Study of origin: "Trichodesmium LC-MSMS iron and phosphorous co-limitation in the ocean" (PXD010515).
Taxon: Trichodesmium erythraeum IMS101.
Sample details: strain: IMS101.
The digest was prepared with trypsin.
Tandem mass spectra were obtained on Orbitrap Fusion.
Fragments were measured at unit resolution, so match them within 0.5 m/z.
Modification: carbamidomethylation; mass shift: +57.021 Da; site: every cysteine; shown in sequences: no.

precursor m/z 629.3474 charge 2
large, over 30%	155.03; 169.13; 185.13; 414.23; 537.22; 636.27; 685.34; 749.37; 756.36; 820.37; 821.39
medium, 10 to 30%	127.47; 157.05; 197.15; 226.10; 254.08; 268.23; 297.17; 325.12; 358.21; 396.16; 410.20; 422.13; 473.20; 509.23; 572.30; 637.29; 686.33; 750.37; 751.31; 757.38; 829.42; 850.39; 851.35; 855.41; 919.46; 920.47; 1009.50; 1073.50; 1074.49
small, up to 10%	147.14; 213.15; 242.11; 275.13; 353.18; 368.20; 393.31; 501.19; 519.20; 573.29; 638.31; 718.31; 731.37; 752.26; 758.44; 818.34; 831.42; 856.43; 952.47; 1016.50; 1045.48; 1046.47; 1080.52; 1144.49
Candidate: LAGPVAIVDM[Oxidation]GAK
Confidence in the match: near certain
PTMs: oxidation on M10 | Monoisotopic mass: 1256.6799 Da | Source protein: Zinc metalloprotease (Tery_3268, Q10ZE4) | Residues: 263-275 | Protein's organism: Trichodesmium erythraeum | Measured neutral mass: 1256.680 Da
Annotation:
mz,ion
147.14,y1
157.05,a2
185.13,b2
242.11,b3
275.13,y3
410.20,a5
422.13,y4
509.23,b6
519.20,y5-H2O
537.22,y5
636.27,y6
637.29,y6+i
731.37,y7-H2O
749.37,y7
750.37,y7+i
820.37,y8
821.39,y8+i
919.46,y9
920.47,y9+i
1016.50,y10
1073.50,y11
1144.49,y12